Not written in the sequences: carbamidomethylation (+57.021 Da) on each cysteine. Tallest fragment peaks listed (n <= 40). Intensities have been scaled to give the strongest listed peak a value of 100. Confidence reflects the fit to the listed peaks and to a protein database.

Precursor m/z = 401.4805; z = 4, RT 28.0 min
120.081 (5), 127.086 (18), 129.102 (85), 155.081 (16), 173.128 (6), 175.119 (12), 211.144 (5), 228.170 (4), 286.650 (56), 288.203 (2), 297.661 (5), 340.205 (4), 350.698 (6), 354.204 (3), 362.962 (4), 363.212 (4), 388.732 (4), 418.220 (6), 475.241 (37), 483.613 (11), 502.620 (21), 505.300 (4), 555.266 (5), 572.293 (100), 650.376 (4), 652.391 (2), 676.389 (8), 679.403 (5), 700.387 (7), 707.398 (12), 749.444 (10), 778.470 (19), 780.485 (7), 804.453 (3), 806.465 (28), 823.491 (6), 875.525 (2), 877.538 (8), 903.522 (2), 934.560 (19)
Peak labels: {"y5": 572.293, "y5++": 286.650, "y4": 475.241, "y13+++": 502.620, "a2": 127.086, "b2": 155.081, "y1": 175.119, "y12+++": 483.613, "internal-PWRPLV": 749.444, "y11++": 676.389, "y6": 700.387, "y6++": 350.698, "y3": 418.220, "internal-PL": 211.144, "y5-NH3": 555.266, "b5++": 297.661, "internal-PWRPL": 650.376, "y9++": 505.300, "y12++++ iso1": 363.212, "internal-VK": 228.170, "y12++++": 362.962, "b7": 804.453, "a8": 875.525, "b8": 903.522}
Potential peptides:
1. PGPWRPLVKPGGWR (fairly high, 90%)
Bond coverage: 10 of 13 | Measured neutral mass: 1601.893 Da

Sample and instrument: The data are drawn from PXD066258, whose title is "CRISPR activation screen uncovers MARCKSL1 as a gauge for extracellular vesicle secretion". Organism: Homo sapiens. The proteins underwent trypsin digestion. How were the ions fragmented? By HCD.